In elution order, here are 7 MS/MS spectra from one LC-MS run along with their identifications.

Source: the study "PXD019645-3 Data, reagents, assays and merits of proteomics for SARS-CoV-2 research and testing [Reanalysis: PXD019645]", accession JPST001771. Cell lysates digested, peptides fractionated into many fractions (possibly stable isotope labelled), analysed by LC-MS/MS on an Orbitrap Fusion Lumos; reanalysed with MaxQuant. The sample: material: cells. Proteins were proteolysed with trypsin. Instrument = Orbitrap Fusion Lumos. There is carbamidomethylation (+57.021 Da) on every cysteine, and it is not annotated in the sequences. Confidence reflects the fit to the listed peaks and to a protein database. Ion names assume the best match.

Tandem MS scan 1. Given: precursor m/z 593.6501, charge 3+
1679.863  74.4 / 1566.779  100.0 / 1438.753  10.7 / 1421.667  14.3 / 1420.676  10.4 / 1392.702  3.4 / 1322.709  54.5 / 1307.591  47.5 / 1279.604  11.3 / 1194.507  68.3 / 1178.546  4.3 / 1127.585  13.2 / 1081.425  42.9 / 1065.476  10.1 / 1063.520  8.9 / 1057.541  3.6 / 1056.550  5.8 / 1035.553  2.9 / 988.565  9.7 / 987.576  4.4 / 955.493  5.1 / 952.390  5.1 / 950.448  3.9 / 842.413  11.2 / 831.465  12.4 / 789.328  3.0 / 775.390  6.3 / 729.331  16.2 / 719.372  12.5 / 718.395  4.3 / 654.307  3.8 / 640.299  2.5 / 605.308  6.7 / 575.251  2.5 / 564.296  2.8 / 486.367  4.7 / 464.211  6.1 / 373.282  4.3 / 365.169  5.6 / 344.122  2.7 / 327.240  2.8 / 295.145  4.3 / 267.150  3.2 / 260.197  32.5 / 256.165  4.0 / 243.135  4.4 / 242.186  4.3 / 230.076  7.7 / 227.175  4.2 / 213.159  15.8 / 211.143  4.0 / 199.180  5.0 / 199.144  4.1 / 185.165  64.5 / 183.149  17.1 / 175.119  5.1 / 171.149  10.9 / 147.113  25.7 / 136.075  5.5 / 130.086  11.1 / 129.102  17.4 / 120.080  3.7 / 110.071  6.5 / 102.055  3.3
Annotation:
| m/z | ion |
|---|---|
| 102.055 | immonium E |
| 129.102 | y1-H2O |
| 130.086 | y1-NH3 |
| 136.075 | immonium Y |
| 147.113 | y1 |
| 185.165 | a2 |
| 199.180 | int. LI-CO |
| 213.159 | b2 |
| 227.175 | int. LI |
| 242.186 | y2-H2O |
| 243.135 | int. LE |
| 260.197 | y2 |
| 373.282 | y3 |
| 486.367 | y4 |
| 719.372 | y11++ |
| 1322.709 | y10 |
| 1566.779 | y12 |
| 1679.863 | y13 |
Proposed peptide: VLEDMRQEYELIIK (high, 99%)

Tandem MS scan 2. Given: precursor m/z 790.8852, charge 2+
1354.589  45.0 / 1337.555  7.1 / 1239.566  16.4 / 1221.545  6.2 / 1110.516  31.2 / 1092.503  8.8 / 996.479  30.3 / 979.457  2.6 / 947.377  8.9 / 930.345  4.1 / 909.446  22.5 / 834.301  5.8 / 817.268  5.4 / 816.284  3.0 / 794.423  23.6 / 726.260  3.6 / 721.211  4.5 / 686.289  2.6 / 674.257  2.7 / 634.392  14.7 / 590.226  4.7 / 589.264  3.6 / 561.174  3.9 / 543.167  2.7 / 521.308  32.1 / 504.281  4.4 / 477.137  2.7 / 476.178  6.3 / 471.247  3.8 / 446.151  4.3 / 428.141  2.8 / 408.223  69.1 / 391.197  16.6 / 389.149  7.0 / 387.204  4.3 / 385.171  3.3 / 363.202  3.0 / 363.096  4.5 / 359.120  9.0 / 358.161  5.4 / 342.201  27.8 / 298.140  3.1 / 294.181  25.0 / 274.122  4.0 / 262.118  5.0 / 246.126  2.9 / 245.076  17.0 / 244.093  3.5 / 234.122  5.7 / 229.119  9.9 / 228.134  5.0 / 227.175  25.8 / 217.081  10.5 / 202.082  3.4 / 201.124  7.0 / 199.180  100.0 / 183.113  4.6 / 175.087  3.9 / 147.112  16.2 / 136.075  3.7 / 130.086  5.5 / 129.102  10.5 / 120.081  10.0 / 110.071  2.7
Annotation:
| m/z | ion |
|---|---|
| 120.081 | immonium F |
| 129.102 | y1-H2O |
| 130.086 | y1-NH3 |
| 147.112 | y1 |
| 199.180 | a2 |
| 201.124 | int. LD-CO |
| 202.082 | int. NS |
| 217.081 | int. DE-CO |
| 227.175 | b2 |
| 228.134 | int. IN |
| 229.119 | int. LD |
| 234.122 | int. NF-CO |
| 244.093 | int. EN |
| 245.076 | int. DE |
| 246.126 | int. CL-CO |
| 262.118 | int. NF |
| 274.122 | int. CL |
| 294.181 | y2 |
| 342.201 | b3 |
| 358.161 | int. LDE |
| 359.120 | int. DEN |
| 363.096 | int. SDC |
| 387.204 | int. CLI |
| 389.149 | int. DCL |
| 391.197 | y3-NH3 |
| 408.223 | y3 |
| 446.151 | int. DENS |
| 471.247 | b4 |
| 476.178 | int. SDCL |
| 477.137 | int. NSDC |
| 504.281 | y4-NH3 |
| 521.308 | y4 |
| 634.392 | y5 |
| 794.423 | y6 |
| 909.446 | y7 |
| 930.345 | b8-NH3 |
| 947.377 | b8 |
| 979.457 | y8-NH3 |
| 996.479 | y8 |
| 1092.503 | y9-H2O |
| 1110.516 | y9 |
| 1221.545 | y10-H2O |
| 1239.566 | y10 |
| 1337.555 | y11-NH3 |
| 1354.589 | y11 |
Proposed peptide: LLDENSDCLINFK (high, 99%)

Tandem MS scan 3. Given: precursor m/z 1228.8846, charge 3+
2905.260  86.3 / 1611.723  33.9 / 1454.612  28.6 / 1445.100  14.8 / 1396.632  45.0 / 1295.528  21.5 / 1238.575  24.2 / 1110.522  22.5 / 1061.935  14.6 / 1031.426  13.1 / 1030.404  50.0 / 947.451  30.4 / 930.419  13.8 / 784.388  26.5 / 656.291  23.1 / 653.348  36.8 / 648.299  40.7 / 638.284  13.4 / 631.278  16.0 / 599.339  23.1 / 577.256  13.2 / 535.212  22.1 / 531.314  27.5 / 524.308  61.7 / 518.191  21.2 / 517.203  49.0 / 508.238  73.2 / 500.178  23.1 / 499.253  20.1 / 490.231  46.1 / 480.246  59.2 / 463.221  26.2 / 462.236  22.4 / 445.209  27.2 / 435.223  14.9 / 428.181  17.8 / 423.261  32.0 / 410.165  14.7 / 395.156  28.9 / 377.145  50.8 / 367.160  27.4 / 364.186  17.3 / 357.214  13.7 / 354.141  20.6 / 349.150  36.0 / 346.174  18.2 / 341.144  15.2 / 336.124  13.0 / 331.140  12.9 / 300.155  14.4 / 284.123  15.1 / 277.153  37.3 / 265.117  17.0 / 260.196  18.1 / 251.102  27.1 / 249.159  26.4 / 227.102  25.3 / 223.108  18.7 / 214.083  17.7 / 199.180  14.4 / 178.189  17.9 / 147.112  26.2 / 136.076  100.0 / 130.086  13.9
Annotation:
| m/z | ion |
|---|---|
| 130.086 | y1-NH3 |
| 136.076 | immonium Y |
| 147.112 | y1 |
| 214.083 | b3-H2O |
| 260.196 | y2 |
| 284.123 | int. PEG |
| 341.144 | int. PEGG |
| 346.174 | int. SYL-H2O |
| 364.186 | int. SYL |
| 367.160 | a4 |
| 377.145 | b4-H2O |
| 395.156 | b4 |
| 423.261 | y3 |
| 480.246 | a5 |
| 490.231 | b5-H2O |
| 508.238 | b5 |
| 524.308 | y4 |
| 653.348 | y5 |
| 784.388 | y6 |
| 930.419 | y7-NH3 |
| 947.451 | y7 |
| 1110.522 | y8 |
| 1238.575 | y10 |
| 1396.632 | y12 |
| 1445.100 | y26-NH3++ |
| 1611.723 | y14 |
Proposed peptide: GSSYLISAPEGGSVECVDQHSQGTGAYYMETYLK (fairly high, 90%)

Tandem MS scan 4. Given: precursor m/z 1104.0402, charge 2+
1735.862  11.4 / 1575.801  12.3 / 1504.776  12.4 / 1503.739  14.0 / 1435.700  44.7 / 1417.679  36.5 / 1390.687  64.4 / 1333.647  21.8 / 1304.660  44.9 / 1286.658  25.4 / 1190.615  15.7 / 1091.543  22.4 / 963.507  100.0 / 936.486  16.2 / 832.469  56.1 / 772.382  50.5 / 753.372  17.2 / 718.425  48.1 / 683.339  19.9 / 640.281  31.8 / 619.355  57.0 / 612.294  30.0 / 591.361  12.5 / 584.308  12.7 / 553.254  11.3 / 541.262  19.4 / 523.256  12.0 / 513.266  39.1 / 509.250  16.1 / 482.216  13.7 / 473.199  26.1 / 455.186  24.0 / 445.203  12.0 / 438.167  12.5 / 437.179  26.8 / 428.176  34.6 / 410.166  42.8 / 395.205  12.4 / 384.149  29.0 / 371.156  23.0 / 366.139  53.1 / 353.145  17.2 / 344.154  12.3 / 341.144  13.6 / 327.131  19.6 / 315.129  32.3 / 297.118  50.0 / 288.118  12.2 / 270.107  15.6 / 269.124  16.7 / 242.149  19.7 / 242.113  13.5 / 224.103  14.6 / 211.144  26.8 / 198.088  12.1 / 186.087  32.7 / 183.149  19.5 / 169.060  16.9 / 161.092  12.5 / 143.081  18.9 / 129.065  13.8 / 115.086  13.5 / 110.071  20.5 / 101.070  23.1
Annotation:
| m/z | ion |
|---|---|
| 101.070 | immonium Q |
| 110.071 | immonium H |
| 143.081 | y2-H2O |
| 161.092 | y2 |
| 169.060 | b2-H2O |
| 224.103 | int. PGS-H2O |
| 242.113 | int. PGS |
| 242.149 | int. GLA |
| 297.118 | b3-H2O |
| 315.129 | b3 |
| 344.154 | int. GQSA |
| 371.156 | int. PGSE |
| 384.149 | b4-H2O |
| 395.205 | int. SAHV |
| 428.176 | int. PGSEG |
| 445.203 | a5 |
| 455.186 | b5-H2O |
| 473.199 | b5 |
| 482.216 | int. HVNM |
| 513.266 | y6-H2O |
| 541.262 | int. PGSEGL |
| 619.355 | int. PLLSAH |
| 683.339 | b7 |
| 772.382 | y9 |
| 936.486 | b10-H2O |
| 1091.543 | b11 |
| 1190.615 | b12 |
| 1286.658 | b13-H2O |
| 1304.660 | b13 |
| 1417.679 | b14-H2O |
| 1435.700 | b14 |
Proposed peptide: EGQSAPLLSAHVNMPGSEGLAAA (fairly high, 90%)

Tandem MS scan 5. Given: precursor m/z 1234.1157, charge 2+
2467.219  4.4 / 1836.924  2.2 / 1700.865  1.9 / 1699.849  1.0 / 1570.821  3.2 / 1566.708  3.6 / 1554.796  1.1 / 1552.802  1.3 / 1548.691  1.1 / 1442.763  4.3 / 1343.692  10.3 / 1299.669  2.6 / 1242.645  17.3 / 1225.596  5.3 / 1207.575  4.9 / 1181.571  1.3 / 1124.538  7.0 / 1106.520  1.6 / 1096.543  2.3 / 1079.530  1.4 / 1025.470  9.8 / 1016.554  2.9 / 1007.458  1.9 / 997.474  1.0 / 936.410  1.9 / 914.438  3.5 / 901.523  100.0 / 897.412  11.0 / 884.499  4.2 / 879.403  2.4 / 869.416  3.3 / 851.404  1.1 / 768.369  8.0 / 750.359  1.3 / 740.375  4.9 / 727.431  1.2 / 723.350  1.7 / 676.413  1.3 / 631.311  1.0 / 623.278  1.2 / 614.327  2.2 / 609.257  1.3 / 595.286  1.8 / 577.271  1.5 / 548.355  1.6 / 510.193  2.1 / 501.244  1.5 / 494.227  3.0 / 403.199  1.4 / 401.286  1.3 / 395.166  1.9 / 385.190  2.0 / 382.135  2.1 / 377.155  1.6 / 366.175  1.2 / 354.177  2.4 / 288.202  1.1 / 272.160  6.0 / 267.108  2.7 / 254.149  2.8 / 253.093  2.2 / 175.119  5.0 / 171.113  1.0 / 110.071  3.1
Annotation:
| m/z | ion |
|---|---|
| 110.071 | immonium H |
| 171.113 | b2 |
| 175.119 | y1 |
| 253.093 | int. DH |
| 254.149 | b3-H2O |
| 267.108 | int. HE |
| 272.160 | b3 |
| 288.202 | y2 |
| 354.177 | int. PGAQ |
| 366.175 | int. LDH |
| 377.155 | int. HEQ-H2O |
| 382.135 | int. DHE |
| 385.190 | b4-H2O |
| 395.166 | int. HEQ |
| 401.286 | y3 |
| 403.199 | b4 |
| 501.244 | int. PGAQF |
| 510.193 | int. DHEQ |
| 548.355 | y4 |
| 614.327 | int. PGAQFL |
| 631.311 | b6 |
| 676.413 | y5 |
| 740.375 | a7 |
| 750.359 | b7-H2O |
| 768.369 | b7 |
| 869.416 | a8 |
| 879.403 | b8-H2O |
| 884.499 | y8-NH3 |
| 897.412 | b8 |
| 901.523 | y8 |
| 997.474 | a9 |
| 1007.458 | b9-H2O |
| 1016.554 | y9 |
| 1025.470 | b9 |
| 1096.543 | a10 |
| 1106.520 | b10-H2O |
| 1124.538 | b10 |
| 1207.575 | b11-H2O |
| 1225.596 | b11 |
| 1242.645 | y11 |
| 1343.692 | y12 |
| 1442.763 | y13 |
| 1548.691 | b14-H2O |
| 1552.802 | y14-H2O |
| 1566.708 | b14 |
| 1570.821 | y14 |
| 1699.849 | y15 |
| 1700.865 | y15 isotope |
| 1836.924 | y16 |
| 2467.219 | p |
Proposed peptide: GLTMLDHEQVTPEDPGAQFLIR (high, 99%)

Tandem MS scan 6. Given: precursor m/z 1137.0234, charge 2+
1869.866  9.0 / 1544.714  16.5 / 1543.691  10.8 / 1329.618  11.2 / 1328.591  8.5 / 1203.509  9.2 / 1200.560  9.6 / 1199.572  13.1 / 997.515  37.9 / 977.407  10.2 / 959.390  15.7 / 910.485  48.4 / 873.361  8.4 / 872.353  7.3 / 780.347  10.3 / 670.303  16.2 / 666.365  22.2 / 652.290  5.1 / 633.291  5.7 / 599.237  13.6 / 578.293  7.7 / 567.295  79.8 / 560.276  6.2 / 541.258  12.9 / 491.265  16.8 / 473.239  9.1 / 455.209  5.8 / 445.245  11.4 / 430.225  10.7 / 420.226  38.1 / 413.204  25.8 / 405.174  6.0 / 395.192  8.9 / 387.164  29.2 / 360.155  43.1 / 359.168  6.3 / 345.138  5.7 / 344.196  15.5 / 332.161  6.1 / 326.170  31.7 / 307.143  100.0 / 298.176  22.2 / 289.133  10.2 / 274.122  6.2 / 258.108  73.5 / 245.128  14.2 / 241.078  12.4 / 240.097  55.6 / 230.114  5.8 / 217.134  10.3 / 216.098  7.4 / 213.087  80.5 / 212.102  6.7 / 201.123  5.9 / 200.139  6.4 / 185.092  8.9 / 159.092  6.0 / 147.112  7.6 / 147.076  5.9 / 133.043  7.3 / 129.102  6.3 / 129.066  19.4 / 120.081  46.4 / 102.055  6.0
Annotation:
| m/z | ion |
|---|---|
| 102.055 | a1 |
| 120.081 | immonium F |
| 129.102 | y1-H2O |
| 133.043 | immonium C(cam) |
| 147.112 | y1 |
| 185.092 | int. SP |
| 201.123 | int. IS |
| 213.087 | int. PD |
| 216.098 | int. SQ |
| 217.134 | int. FP-CO |
| 230.114 | a2 |
| 240.097 | b2-H2O |
| 241.078 | b2-NH3 |
| 245.128 | int. FP |
| 258.108 | b2 |
| 274.122 | int. IC |
| 289.133 | y2-H2O |
| 307.143 | y2 |
| 326.170 | int. PDI |
| 332.161 | int. SPF |
| 344.196 | int. PFV |
| 345.138 | int. SQE |
| 360.155 | int. FPD |
| 387.164 | b3-H2O |
| 405.174 | b3 |
| 413.204 | int. PDIS |
| 420.226 | y3 |
| 473.239 | int. FPDI |
| 491.265 | int. PFVF |
| 541.258 | int. PDISQ |
| 567.295 | y4 |
| 666.365 | y5 |
| 670.303 | int. PDISQE |
| 910.485 | y7 |
| 997.515 | y8 |
| 1199.572 | y10 |
Proposed peptide: EQFPDISQESDSPFVFICK (high, 99%)

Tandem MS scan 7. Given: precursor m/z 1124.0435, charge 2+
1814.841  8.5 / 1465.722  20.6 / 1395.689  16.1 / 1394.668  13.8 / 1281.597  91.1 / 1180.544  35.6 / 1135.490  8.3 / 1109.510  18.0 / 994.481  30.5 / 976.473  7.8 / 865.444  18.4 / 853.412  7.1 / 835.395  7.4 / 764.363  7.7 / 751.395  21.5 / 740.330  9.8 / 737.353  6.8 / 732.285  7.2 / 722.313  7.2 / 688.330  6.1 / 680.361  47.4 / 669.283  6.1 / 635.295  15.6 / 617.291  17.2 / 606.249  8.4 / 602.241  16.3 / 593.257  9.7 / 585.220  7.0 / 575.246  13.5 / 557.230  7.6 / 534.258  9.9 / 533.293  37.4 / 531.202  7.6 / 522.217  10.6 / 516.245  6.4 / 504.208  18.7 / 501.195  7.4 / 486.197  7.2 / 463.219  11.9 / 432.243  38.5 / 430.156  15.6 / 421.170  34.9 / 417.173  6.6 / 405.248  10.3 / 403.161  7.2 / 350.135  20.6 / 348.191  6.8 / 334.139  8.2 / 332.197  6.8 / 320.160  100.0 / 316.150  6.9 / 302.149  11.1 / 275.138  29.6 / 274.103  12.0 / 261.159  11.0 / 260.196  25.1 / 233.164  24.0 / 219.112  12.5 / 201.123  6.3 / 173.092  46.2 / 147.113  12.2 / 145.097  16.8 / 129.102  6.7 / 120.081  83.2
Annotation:
| m/z | ion |
|---|---|
| 120.081 | immonium F |
| 129.102 | y1-H2O |
| 145.097 | a2 |
| 147.113 | y1 |
| 173.092 | b2 |
| 201.123 | int. IS |
| 219.112 | int. AF |
| 233.164 | int. FI-CO |
| 260.196 | y2 |
| 261.159 | int. FI |
| 274.103 | int. TGD |
| 302.149 | b3-H2O |
| 316.150 | int. ISD |
| 320.160 | b3 |
| 332.197 | int. AFI |
| 334.139 | int. DFA |
| 348.191 | int. FIS |
| 350.135 | int. SDF |
| 421.170 | int. SDFA |
| 430.156 | int. ADEN |
| 432.243 | y4 |
| 463.219 | int. FISD |
| 533.293 | y5 |
| 617.291 | b6-H2O |
| 635.295 | b6 |
| 680.361 | y6 |
| 751.395 | y7 |
| 764.363 | b7-H2O |
| 835.395 | b8-H2O |
| 853.412 | b8 |
| 865.444 | y8 |
| 976.473 | y9-H2O |
| 994.481 | y9 |
| 1109.510 | y10 |
| 1180.544 | y11 |
| 1281.597 | y12 |
| 1394.668 | y13 |
| 1465.722 | y14 |
| 1814.841 | y17 |
Proposed peptide: TAFISDFAITADENAFTGDIK (high, 99%)